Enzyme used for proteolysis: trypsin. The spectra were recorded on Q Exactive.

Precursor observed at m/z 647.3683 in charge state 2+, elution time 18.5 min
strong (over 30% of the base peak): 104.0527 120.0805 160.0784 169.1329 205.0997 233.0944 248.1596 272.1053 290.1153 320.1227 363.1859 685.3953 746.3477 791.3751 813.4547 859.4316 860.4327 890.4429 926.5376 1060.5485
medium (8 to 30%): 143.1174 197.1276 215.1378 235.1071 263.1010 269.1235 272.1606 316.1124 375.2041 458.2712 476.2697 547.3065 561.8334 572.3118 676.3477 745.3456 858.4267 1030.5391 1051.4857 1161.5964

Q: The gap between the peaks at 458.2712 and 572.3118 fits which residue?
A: That is a gap of 114.0406, so it matches asparagine (N) (residue mass 114.0429).

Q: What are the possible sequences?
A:
#1 GNPVLQLNPSVR | confident, 99%

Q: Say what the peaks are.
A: b3+ 269.1235 | y4+ 458.2712 | y10++ 561.8334 | y5+ 572.3118 | y6+ 685.3953 | y7+ 813.4547 | y8+ 926.5376
Probably mixed in: MTGLVDEAIDTK/2 at m/z 646.82, with b2+ 233.0944 | y2+ 248.1596 | b3+ 290.1153 | y3+ 363.1859 | y4+ 476.2697 | y5+ 547.3065 | y6+ 676.3477 | y7+ 791.3751 | y8+ 890.4429 | y10+ 1060.5485 | y11+ 1161.5964